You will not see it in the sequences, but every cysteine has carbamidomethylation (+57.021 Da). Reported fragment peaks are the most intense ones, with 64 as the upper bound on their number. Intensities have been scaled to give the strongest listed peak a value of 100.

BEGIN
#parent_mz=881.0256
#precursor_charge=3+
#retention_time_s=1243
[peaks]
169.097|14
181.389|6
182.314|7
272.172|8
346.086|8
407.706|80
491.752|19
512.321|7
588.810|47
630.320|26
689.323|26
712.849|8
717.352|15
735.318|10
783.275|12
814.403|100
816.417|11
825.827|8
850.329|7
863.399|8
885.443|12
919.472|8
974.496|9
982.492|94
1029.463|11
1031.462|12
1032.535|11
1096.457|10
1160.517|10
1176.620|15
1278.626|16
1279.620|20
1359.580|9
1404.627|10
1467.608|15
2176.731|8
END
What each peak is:
- 630.320: y8+
- 717.352: y9+
- 814.403: y10+
- 407.706: y10++
- 885.443: y11+
- 982.492: y12+
- 491.752: y12++
- 169.097: int. AP
- 346.086: int. DDD
Best hit: MYQGAGGDM[Oxidation]GGAMDDDAPAPSGGSGAGPK
Chance of being right: 0.25
Competing matches: MYQGAGGDMGGAM[Oxidation]DDDAPAPSGGSGAGPK (confidence 0.25); M[Oxidation]YQGAGGDMGGAMDDDAPAPSGGSGAGPK (confidence 0.10)
The doubt is over which residue is modified.
Neutral mass: 2640.055 Da

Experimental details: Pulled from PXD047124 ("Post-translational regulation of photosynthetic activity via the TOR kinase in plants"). The sample was taken from Nicotiana benthamiana. Experimental condition: material: leaf. Peptides were generated by digestion with trypsin. Tandem mass spectra were obtained on Q Exactive by means of HCD fragmentation.